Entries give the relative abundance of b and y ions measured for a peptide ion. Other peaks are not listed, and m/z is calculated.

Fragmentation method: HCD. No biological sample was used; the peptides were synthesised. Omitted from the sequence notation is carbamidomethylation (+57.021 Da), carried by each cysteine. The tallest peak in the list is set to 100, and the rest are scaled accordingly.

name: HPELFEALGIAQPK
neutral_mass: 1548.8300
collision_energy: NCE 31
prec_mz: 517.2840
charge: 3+
mz: [147.11,235.12,239.13,244.17,278.68,312.66,363.73,364.16,372.22,377.18,412.70,443.26,477.25,497.75,554.30,556.35,589.81,613.37,624.31,726.45,753.36,797.49,824.39,926.53,937.48,994.50,1178.62,1186.68]
int: [14.4,26.6,1.1,58.9,3.6,2.5,3.0,2.0,8.4,11.5,1.3,34.4,17.9,1.3,2.7,16.8,0.5,100.0,18.0,11.7,35.3,4.6,49.6,0.4,3.7,8.6,0.2,0.4]
ion: ["y1","b2","b4(2+)","y2","y5(2+)","b5(2+)","y7(2+)","b3","y3","b6(2+)","b7(2+)","y4","b4","b9(2+)","b10(2+)","y5","b11(2+)","y6","b5","y7","b6","y8","b7","y9","b8","b9","b11","y11"]

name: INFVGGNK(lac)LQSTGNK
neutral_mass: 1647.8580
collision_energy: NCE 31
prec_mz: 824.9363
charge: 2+
mz: [147.11,228.13,261.16,318.18,375.20,419.22,451.74,474.26,474.27,506.26,588.30,588.31,615.83,634.32,637.84,702.36,711.37,747.40,768.39,902.47,947.52,1061.56,1118.58,1143.62,1175.60,1230.65,1274.67,1421.74]
int: [10.9,100.0,3.1,6.5,57.8,9.6,0.2,4.8,4.8,20.9,2.1,2.1,2.8,12.1,2.0,2.6,4.1,17.0,0.9,2.3,6.9,2.3,7.0,0.2,69.7,14.5,14.9,4.4]
ion: ["y1","b2","y2","y3","b3","y4","b8(2+)","y8(2+)","b4","y5","y11(2+)","b6","b11(2+)","y6","y12(2+)","b7","y13(2+)","y7","y14(2+)","b8","y8","y9","y10","b10","y11","b11","y12","y13"]

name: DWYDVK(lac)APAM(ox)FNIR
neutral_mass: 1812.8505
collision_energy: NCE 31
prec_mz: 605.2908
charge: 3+
mz: [175.12,288.20,302.11,402.25,432.72,465.18,475.72,549.31,568.30,580.20,679.27,696.35,767.39,864.44,879.39,935.48,1135.59,1234.66]
int: [15.9,3.1,51.0,3.6,66.9,7.1,2.5,30.5,1.6,23.7,32.9,18.6,19.6,100.0,6.0,44.5,7.9,1.5]
ion: ["y1","y2","b2","y3","y7(2+)","b3","b7(2+)","y4","y9(2+)","b4","b5","y5","y6","y7","b6","y8","y9","y10"]

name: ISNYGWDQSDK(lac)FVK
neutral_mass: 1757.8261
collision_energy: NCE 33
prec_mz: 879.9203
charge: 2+
mz: [147.11,201.12,246.18,315.17,393.25,593.37,708.39,795.42,923.48,1038.51,1224.59,1281.61,1444.67]
int: [38.3,25.8,10.6,18.7,17.3,23.5,8.7,24.2,17.4,47.9,26.2,100.0,18.6]
ion: ["y1","b2","y2","b3","y3","y4","y5","y6","y7","y8","y9","y10","y11"]

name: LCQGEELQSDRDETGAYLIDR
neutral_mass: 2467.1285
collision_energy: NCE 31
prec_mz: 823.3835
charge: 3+
mz: [175.12,274.12,290.15,402.18,403.23,404.22,459.20,516.31,519.27,588.24,654.83,679.38,712.34,717.29,750.41,755.86,807.44,819.89,830.37,876.43,908.48,940.95,958.43,1005.47,1033.46,1033.98,1037.53,1090.00,1098.01,1152.55,1178.03,1308.65]
int: [28.4,100.0,0.5,4.1,3.9,8.2,1.5,2.8,0.4,0.9,8.2,2.4,3.9,1.7,1.8,9.8,9.9,12.9,0.2,11.6,3.9,13.2,0.4,8.2,0.4,46.0,3.1,33.0,43.4,2.6,10.2,0.4]
ion: ["y1","b2","y2","b3","y3","y7(2+)","b4","y4","y9(2+)","b5","y11(2+)","y5","y12(2+)","b6","y6","y13(2+)","y7","y14(2+)","b7","y15(2+)","y8","y16(2+)","b8","y17(2+)","b18(2+)","y18(2+)","y9","b19(2+)","y19(2+)","y10","y20(2+)","y11"]

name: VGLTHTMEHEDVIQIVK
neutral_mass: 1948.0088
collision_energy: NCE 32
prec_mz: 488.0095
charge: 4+
mz: [147.11,157.10,244.17,246.18,254.65,270.18,300.71,336.16,359.27,360.87,370.69,371.23,417.52,472.28,503.74,526.94,540.81,560.62,568.26,598.31,600.41,605.33,609.34,617.32,625.78,670.85,675.31,699.48,721.37,731.85,740.38,789.90,795.88,814.50,840.42,869.42,943.55,1006.48,1080.60,1209.65,1250.55,1340.69,1349.62]
int: [45.3,23.9,8.3,26.1,1.6,2.5,2.5,0.4,11.4,1.8,1.0,0.3,1.9,1.6,7.8,14.0,5.8,26.4,6.0,9.8,15.0,16.2,7.3,100.0,42.7,3.6,19.3,14.2,22.8,2.7,2.7,16.1,2.1,20.7,22.1,2.0,12.6,1.2,3.2,0.3,1.3,0.3,0.5]
ion: ["y1","b2","y4(2+)","y2","b5(2+)","b3","y5(2+)","b9(3+)","y3","y9(3+)","b7(2+)","b4","b11(3+)","y8(2+)","b9(2+)","y13(3+)","y9(2+)","y14(3+)","b10(2+)","y15(3+)","y5","y10(2+)","b6","y16(3+)","b11(2+)","y11(2+)","b12(2+)","y6","y12(2+)","b13(2+)","b7","y13(2+)","b14(2+)","y7","y14(2+)","b8","y8","b9","y9","y10","b11","y11","b12"]

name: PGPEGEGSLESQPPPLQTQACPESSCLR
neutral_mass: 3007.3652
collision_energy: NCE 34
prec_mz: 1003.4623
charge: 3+
mz: [155.08,175.12,288.20,381.18,424.70,438.20,448.23,504.72,535.27,567.24,622.30,624.26,711.29,751.34,823.88,824.38,848.39,872.41,920.94,953.42,1008.42,1040.45,1079.46,1168.51,1207.52,1265.56,1308.57,1362.62,1436.63,1549.71,1572.75,1646.76,1743.82,1840.87]
int: [4.1,16.9,2.8,21.2,5.8,5.0,5.4,4.2,7.6,33.1,27.3,7.1,12.7,6.1,6.7,25.3,100.0,76.4,79.9,34.1,57.8,8.1,61.9,69.7,28.9,8.2,51.5,2.8,16.2,7.1,4.4,24.5,14.6,3.9]
ion: ["b2","y1","y2","b4","y7(2+)","b5","y3","y8(2+)","y4","b6","y5","b7","b8","y6","y14(2+)","b9","y7","y15(2+)","y16(2+)","b10","y8","b11","y9","b12","y10","b13","y11","b14","y12","y13","b16","y14","y15","y16"]